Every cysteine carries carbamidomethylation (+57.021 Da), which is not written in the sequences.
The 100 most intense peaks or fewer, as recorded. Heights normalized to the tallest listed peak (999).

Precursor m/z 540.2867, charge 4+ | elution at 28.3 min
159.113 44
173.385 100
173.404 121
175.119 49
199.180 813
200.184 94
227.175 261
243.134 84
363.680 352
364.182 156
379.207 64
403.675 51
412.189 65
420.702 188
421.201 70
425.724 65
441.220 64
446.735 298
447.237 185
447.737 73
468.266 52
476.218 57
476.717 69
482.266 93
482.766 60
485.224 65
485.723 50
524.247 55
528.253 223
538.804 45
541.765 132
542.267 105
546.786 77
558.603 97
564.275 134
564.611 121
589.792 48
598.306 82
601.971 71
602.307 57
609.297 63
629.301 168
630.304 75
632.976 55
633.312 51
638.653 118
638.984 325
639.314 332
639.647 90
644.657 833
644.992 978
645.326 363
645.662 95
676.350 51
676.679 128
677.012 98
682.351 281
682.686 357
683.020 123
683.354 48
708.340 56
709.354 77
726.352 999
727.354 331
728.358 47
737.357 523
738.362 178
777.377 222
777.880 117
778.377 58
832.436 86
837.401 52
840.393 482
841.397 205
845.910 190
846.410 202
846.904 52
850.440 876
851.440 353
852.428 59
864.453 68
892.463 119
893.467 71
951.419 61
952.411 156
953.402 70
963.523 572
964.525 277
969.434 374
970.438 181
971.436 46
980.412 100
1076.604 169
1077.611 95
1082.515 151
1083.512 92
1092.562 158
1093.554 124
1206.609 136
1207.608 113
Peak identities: 175.12 is y(1) +R | 441.22 is y(3) +HE | 528.25 is y(4) +S | 629.30 is y(5) +T | 726.35 is y(6) +P | 363.68 is y(6) 2+ | 840.39 is y(7) +N | 420.70 is y(7) 2+ | 969.43 is y(8) +E | 485.22 is y(8) 2+ | 1082.52 is y(9) +L | 598.31 is y(10) 2+ +I | 676.35 is y(12) 2+ +GV | 777.38 is y(14) 2+ +SD | 845.91 is y(15) 2+ +H | 564.28 is y(15) 3+ | 601.97 is y(16) 3+ +I | 644.66 is y(18) 3+ +GA | 682.35 is y(19) 3+ +L | 227.18 is b(2) +LL | 864.45 is b(9) | 963.52 is b(10) +V | 482.27 is b(10) 2+ | 1076.60 is b(11) +I | 708.34 is y(6)-H2O | 412.19 is y(7)-NH3 2+ | 951.42 is y(8)-H2O | 952.41 is y(8)-NH3 | 476.22 is y(8)-H2O 2+ | 589.79 is y(10)-NH3 2+ | 837.40 is y(15)-NH3 2+ | 199.18 is a(2) | 243.13 is LE internal | 379.21 is GAIH internal | 200.18 is a(2) 13C | 364.18 is y(6) 2+ 13C | 421.20 is y(7) 2+ 13C | 476.72 is y(8)-H2O 2+ 13C | 482.77 is b(10) 2+ 13C | 485.72 is y(8) 2+ 13C | 564.61 is y(15) 3+ 13C | 602.31 is y(16) 3+ 13C | 630.30 is y(5) 13C | 644.99 is y(18) 3+ 13C | 645.33 is y(18) 3+ 13C2 | 645.66 is y(18) 3+ 13C3 | 682.69 is y(19) 3+ 13C | 683.02 is y(19) 3+ 13C2 | 683.35 is y(19) 3+ 13C3 | 727.35 is y(6) 13C | 728.36 is y(6) 13C2 | 777.88 is y(14) 2+ 13C | 778.38 is y(14) 2+ 13C2 | 841.40 is y(7) 13C | 846.41 is y(15) 2+ 13C | 964.53 is b(10) 13C | 970.44 is y(8) 13C | 971.44 is y(8) 13C2 | 1077.61 is b(11) 13C | 1083.51 is y(9) 13C
Putative peptide: LLGAIHSDGVILENPTSHER
Assignment confidence: confident, 99%
Could also be: nothing close
Formula: C93H152N28O31
Precursor mass error: -0.1 ppm
Cleavages seen: 16 of 19
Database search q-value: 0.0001
Organism: Ferrimicrobium acidiphilum
Measured neutral mass: 2157.118 Da

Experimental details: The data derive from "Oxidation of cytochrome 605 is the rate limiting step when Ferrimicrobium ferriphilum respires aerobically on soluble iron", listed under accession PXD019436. Sample organism: Ferrimicrobium acidiphilum DSM 19497. Recorded for this sample: run type: fraction series; strain: DSM 19497; material: cells; fraction: basic reverse phase fraction 11. Proteins were cut into peptides with trypsin. Instrument = Orbitrap Fusion; fragmentation = HCD.